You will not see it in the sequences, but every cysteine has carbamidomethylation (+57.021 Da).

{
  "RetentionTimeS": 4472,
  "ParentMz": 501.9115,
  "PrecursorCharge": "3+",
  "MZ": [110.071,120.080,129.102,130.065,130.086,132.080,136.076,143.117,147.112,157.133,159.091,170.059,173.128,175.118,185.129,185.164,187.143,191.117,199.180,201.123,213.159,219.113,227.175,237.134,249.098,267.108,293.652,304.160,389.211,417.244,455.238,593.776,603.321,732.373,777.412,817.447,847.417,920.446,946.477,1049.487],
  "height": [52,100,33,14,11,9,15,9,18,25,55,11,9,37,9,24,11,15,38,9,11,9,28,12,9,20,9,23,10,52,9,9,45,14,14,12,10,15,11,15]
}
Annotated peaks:
y1: 175.118
y2: 304.160
y3: 417.244
y4: 603.321
y7: 920.446
y8: 1049.487
y9^2: 593.776
b2: 219.113
b4: 455.238
y4-NH3^2: 293.652
a2: 191.117
int. VH: 237.134
int. HE-H2O: 249.098
int. HE: 267.108
immonium H: 110.071
immonium F: 120.080
immonium W: 159.091
Putative peptide: FAVHETSEWLER [confident]
Molecular formula: C68H98N18O21 | Monoisotopic mass: 1502.7154 Da | Neutral mass: 1502.713 Da | Order not fixed by the main ion series: F1-A2, T6-E8

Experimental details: The sample comes from Mytilus edulis. Sample details: material: digestive gland mitochondria; extract: phosphoprotein enrichment; treatment: normoxic control. Digestion of the proteins employed trypsin. Acquisition instrument: Q Exactive.